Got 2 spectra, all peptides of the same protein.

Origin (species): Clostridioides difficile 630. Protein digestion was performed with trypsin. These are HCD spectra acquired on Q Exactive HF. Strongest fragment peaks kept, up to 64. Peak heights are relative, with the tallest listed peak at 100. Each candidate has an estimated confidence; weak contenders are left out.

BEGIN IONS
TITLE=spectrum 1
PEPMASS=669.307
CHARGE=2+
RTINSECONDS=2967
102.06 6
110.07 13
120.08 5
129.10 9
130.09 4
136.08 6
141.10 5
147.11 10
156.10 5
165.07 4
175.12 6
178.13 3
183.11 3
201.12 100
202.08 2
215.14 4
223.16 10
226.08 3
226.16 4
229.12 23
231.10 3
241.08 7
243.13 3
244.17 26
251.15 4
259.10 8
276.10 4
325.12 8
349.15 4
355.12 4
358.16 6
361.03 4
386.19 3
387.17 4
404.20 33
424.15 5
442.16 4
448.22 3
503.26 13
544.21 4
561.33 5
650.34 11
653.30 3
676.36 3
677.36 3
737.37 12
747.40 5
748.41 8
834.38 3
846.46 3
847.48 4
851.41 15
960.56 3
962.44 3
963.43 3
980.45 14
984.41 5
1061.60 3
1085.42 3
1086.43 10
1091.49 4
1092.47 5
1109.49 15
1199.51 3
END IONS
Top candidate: DIEENSFVC(+57.02)PK (99%)
Peak annotations:
147.11  y1
244.17  y2
404.20  y3
503.26  y4
650.34  y5
737.37  y6
851.41  y7
980.45  y8
1109.49  y9
229.12  b2
358.16  b3
129.10  y1-H2O
130.09  y1-NH3
226.16  y2-H2O
386.19  y3-H2O
387.17  y3-NH3
834.38  y7-NH3
962.44  y8-H2O
963.43  y8-NH3
1091.49  y9-H2O
1092.47  y9-NH3
201.12  a2
202.08  NS internal
215.14  IE-CO internal
231.10  EE-CO internal
241.08  EE-H2O internal
243.13  IE internal
259.10  EE internal
349.15  NSF internal
448.22  NSFV internal
102.06  Imm-E
120.08  Imm-F

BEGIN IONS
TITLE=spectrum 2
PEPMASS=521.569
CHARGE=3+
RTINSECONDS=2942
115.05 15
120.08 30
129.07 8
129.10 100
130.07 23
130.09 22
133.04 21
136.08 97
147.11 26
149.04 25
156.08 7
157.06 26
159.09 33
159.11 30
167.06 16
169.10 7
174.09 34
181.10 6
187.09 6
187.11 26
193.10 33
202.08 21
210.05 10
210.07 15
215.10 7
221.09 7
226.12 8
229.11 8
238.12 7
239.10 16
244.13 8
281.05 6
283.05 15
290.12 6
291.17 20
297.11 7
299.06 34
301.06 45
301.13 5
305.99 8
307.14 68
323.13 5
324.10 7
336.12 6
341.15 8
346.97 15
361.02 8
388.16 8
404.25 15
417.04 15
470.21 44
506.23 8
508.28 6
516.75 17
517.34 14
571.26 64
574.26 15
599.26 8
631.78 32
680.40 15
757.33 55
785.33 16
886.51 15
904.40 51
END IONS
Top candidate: NSVDDKFWTYC(+57.02)K (99%)
Peak annotations:
147.11  y1
307.14  y2
470.21  y3
571.26  y4
757.33  y5
904.40  y6
516.75  y7++
574.26  y8++
631.78  y9++
202.08  b2
129.10  y1-H2O
130.09  y1-NH3
290.12  y2-NH3
174.09  a2
159.11  SV-CO internal
169.10  SV-H2O internal
187.11  SV internal
215.10  VD internal
244.13  DK internal
324.10  YC(+57.02) internal
506.23  DDKF internal
120.08  Imm-F
133.04  Imm-C(cam)
136.08  Imm-Y
159.09  Imm-W
Likely interfering peptide: HYSPNADVYIISGK, 3+, precursor 521.93. Ions: y3 291.17, b2 301.13, b3 388.16, y4 404.25, y5 517.34, b5 599.26, y6 680.40, b7 785.33

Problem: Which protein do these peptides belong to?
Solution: Acetyl-coenzyme A carboxylase carboxyl transferase subunit beta (accD, Q187P6).

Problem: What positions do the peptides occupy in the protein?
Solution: NSVDDKFWTYCK (25-36), DIEENSFVCPK (46-56).

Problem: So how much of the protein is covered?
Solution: 23 of 284 residues (8%).